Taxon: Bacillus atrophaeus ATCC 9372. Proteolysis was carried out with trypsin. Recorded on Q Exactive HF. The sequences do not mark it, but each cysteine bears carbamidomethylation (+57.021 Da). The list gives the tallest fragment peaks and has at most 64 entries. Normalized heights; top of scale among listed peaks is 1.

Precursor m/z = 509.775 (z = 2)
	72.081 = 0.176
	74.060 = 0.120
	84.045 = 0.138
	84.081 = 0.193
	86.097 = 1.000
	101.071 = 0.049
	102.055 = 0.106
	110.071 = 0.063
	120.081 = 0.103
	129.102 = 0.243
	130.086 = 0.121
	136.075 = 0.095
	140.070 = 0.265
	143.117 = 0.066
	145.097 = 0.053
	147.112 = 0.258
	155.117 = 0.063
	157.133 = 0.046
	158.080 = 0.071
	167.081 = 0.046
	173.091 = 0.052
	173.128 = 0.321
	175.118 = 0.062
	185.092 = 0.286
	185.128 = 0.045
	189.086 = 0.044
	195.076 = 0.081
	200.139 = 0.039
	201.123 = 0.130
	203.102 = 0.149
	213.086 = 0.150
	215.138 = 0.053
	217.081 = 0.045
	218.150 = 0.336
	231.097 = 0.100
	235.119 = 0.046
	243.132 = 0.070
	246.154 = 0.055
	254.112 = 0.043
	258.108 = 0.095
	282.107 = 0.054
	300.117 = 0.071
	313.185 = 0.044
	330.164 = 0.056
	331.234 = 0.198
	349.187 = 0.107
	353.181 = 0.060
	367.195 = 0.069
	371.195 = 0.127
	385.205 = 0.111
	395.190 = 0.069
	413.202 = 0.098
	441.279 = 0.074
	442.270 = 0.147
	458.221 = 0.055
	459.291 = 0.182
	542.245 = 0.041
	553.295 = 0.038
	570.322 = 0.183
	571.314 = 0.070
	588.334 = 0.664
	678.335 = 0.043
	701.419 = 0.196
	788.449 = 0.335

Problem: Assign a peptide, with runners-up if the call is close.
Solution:
1. ETSLEQLAK (99%)

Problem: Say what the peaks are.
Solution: 86.097 -> imm L/I, 588.334 -> y5, 218.150 -> y2, 788.449 -> y7, 147.112 -> y1, 129.102 -> y1-H2O, 331.234 -> y3, 701.419 -> y6, 84.081 -> imm K-NH3, 570.322 -> y5-H2O, 459.291 -> y4, 213.086 -> b2-H2O, 203.102 -> a2, 84.045 -> imm E-H2O, 201.123 -> y2-NH3, 371.195 -> LEQ internal, 130.086 -> y1-NH3, 74.060 -> imm T, 102.055 -> a1, 231.097 -> b2, 413.202 -> b4-H2O, 258.108 -> EQ internal, 441.279 -> y4-H2O, 300.117 -> b3-H2O, 243.132 -> LE internal, 353.181 -> LEQ-H2O internal, 330.164 -> SLE internal, 458.221 -> SLEQ internal, 215.138 -> LE-CO internal, 101.071 -> imm Q, 157.133 -> LA-CO internal, 185.128 -> LA internal, 189.086 -> TS internal, 313.185 -> QLA internal, 542.245 -> b5-H2O, 200.139 -> y2-H2O